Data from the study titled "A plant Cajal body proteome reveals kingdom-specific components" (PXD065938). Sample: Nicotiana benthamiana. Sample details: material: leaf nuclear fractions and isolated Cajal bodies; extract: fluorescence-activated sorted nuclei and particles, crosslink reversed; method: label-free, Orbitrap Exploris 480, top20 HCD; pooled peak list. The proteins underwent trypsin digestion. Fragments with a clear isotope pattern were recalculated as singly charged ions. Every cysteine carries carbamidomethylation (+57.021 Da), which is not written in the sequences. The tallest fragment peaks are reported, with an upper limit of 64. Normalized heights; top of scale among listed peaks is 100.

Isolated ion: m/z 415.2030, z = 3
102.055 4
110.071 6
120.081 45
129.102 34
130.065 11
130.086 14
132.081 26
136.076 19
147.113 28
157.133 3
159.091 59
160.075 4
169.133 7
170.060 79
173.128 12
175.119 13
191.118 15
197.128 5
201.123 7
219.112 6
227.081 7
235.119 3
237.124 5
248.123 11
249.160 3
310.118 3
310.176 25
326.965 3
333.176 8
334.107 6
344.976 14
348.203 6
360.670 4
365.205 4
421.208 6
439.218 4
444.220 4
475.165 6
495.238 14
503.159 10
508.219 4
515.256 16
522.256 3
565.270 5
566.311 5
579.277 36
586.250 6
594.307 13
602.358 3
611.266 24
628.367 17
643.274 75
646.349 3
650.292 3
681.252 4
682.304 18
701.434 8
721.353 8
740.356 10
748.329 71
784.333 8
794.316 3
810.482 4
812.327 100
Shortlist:
* HPLM[Oxidation]VAAM[Oxidation]ADR, 90%
Modifications: oxidation on M4 and oxidation on M8; Calculated monoisotopic mass: 1242.5849 Da; Matched intensity: 11%; Cleavages seen: 7 of 10; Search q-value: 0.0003; Measured neutral mass: 1242.587 Da
Fragment assignments:
515.256: y5-CH4SO
495.238: b4
175.119: y1
594.307: b5
248.123: b4 2+
333.176: b6 2+
110.071: immonium H
348.203: b3
566.311: a5
444.220: y4-CH4SO
508.219: y4
235.119: b2
650.292: y6